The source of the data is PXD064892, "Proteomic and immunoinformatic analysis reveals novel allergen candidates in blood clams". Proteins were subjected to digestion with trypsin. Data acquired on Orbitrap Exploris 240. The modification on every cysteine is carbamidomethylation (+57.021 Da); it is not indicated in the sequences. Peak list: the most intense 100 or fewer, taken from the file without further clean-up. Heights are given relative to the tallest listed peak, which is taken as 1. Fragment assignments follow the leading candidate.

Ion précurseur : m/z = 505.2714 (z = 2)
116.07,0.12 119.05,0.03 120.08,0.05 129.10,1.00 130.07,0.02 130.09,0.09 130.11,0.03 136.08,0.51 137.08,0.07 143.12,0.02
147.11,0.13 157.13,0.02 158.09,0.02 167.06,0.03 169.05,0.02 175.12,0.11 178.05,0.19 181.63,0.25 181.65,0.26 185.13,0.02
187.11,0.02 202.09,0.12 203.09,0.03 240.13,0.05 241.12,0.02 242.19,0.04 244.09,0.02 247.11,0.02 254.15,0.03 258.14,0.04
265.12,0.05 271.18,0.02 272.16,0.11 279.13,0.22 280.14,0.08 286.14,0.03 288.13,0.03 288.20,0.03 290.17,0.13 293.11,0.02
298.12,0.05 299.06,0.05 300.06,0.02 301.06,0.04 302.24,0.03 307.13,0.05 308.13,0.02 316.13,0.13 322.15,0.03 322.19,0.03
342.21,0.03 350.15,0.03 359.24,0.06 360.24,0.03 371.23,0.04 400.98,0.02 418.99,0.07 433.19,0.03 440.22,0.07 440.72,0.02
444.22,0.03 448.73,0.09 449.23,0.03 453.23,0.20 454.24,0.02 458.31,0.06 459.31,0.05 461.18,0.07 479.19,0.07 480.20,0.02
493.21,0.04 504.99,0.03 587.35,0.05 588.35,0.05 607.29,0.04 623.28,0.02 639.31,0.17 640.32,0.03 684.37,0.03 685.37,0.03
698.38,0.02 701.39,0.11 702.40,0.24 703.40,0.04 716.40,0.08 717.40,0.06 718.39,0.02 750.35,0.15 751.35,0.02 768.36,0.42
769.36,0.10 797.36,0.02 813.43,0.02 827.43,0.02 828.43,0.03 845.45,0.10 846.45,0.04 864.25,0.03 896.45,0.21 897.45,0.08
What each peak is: {"147.11": "y1", "290.17": "y2", "453.23": "y3", "639.31": "y4", "768.36": "y5", "896.45": "y6", "448.73": "y6++", "242.19": "b2", "371.23": "b3", "129.10": "y1-H2O", "130.09": "y1-NH3", "272.16": "y2-H2O", "750.35": "y5-H2O", "440.22": "y6-NH3++", "444.22": "internal KEW", "461.18": "internal EWY-H2O", "479.19": "internal EWY", "493.21": "internal WYE(+14.02)", "607.29": "internal KEWY", "136.08": "immonium Y", "130.11": "y1-H2O M+1", "137.08": "immonium Y M+1", "440.72": "y6-NH3++ M+1", "449.23": "y6++ M+1", "454.24": "y3 M+1", "480.20": "internal EWY M+1", "640.32": "y4 M+1", "751.35": "y5-H2O M+1", "769.36": "y5 M+1", "897.45": "y6 M+1"}
Possible sequences:
* IKEWYE(+14.02)K | 90%
PTMs: methylation on E6
Theoretical neutral mass: 1008.5280 Da
Mass error: +0.2 ppm
Matched intensity: 51%
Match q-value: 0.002
Order taken from the database: none